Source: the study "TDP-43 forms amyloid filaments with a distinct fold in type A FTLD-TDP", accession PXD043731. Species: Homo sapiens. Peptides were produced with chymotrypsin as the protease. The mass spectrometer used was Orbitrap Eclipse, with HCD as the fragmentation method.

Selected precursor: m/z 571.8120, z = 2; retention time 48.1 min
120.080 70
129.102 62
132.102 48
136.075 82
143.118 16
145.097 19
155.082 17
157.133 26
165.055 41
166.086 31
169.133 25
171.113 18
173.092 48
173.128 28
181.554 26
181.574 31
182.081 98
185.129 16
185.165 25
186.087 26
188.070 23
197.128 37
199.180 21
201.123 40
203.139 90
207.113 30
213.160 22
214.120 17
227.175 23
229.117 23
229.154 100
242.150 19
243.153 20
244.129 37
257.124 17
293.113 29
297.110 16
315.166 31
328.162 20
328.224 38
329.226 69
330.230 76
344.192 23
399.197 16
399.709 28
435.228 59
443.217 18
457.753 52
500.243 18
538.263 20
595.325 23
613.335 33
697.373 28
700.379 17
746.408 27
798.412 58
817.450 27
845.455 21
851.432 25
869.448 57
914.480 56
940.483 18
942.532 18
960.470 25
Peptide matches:
- TAAAQGIGQAAAL (confident)
Mods: none
Error: +0.3 ppm
Bond coverage: 9 of 12
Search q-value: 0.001
Protein: Dehydrogenase/reductase SDR family member 6 (BDH2, Q9BUT1)
Species: Homo sapiens
Ions assigned:
y2: 203.139
b9: 798.412
b10: 869.448
b2: 173.092
y1: 132.102
b3: 244.129
b7: 613.335
b4: 315.166
b10-H2O: 851.432
b7-H2O: 595.325
int. AAQG: 328.162
a2: 145.097
b6: 500.243
b11: 940.483
b2-H2O: 155.082
int. AQG: 257.124
int. AAA: 214.120
y2-H2O: 185.129